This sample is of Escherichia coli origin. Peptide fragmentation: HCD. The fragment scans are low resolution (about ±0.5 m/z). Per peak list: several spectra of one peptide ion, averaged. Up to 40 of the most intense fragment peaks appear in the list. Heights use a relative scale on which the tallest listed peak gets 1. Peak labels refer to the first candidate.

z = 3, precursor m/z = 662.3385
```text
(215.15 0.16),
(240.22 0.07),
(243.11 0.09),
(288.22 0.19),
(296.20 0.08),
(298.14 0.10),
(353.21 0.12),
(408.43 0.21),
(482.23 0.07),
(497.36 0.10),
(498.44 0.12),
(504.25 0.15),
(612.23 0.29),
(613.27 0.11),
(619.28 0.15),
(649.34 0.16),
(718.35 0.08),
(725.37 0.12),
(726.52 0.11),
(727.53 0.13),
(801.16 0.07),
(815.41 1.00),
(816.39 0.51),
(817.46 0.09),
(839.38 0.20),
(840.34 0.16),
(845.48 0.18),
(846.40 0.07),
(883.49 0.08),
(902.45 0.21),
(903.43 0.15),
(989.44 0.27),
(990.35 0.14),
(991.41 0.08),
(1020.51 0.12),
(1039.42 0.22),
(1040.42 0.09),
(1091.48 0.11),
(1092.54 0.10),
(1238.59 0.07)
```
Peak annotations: y2+ = 288.22; y5+ = 649.34; y7+ = 845.48; y8+ = 902.45; y9+ = 989.44; b8+ = 883.49; b12++ = 619.28; b2-H2O+ = 240.22; b3-H2O+ = 353.21; b4-H2O+ = 482.23; y7+ M+1 = 846.40; y9+ M+1 = 990.35
Rank 1: EQLEIGVNLSGPVDMDLR - 90%
Modifications: none; Elemental formula: C84H141N23O30S; Explained intensity: 26%; Species: Escherichia coli; Residues whose order the peaks leave open: E1-N8, D14-D16, L17-R18